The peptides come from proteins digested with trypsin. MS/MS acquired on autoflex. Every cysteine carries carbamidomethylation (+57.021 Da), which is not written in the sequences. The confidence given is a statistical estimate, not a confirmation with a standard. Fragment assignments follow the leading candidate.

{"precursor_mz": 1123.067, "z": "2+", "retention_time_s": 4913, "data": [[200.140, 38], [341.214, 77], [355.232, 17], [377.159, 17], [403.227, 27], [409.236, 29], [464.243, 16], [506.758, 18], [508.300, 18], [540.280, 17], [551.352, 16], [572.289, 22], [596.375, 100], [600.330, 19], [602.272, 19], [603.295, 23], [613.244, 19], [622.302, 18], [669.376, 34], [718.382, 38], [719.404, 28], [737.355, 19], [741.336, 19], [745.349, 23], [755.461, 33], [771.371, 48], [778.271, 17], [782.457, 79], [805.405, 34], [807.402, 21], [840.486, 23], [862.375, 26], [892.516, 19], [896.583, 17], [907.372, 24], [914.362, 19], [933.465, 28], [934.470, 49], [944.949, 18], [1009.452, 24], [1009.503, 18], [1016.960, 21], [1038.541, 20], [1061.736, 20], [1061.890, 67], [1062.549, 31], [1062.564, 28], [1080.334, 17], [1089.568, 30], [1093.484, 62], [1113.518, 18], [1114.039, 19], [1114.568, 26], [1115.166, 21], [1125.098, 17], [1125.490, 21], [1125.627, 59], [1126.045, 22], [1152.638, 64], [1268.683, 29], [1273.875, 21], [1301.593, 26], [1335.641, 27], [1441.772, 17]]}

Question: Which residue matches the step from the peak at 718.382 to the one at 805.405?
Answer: Delta = 87.023; match: serine (S) (residue mass 87.032).

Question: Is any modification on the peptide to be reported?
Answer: No modifications to list.

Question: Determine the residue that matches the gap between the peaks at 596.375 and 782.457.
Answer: The observed gap, 186.082, agrees with the residue mass of tryptophan (W), 186.079.

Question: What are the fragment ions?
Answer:
200.14  a2+
341.21  b3+
355.23  int. QLL
403.23  y3+
596.38  b6+
718.38  y6+
782.46  b7+
805.41  y7+
892.52  b8-H2O+
933.47  y8+
1009.50  y17++
1093.48  y9+
1114.57  precursor-NH3++
1152.64  b10+
1335.64  y11+

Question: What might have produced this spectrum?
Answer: VQLLAAWQELCQSDLSLDR - 0.99

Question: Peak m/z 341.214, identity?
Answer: At m/z 341.214 the ion is b3+, which denotes the first 3 residues (VQL), charge 1+.

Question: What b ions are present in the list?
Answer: b3, b6, b7 and b10.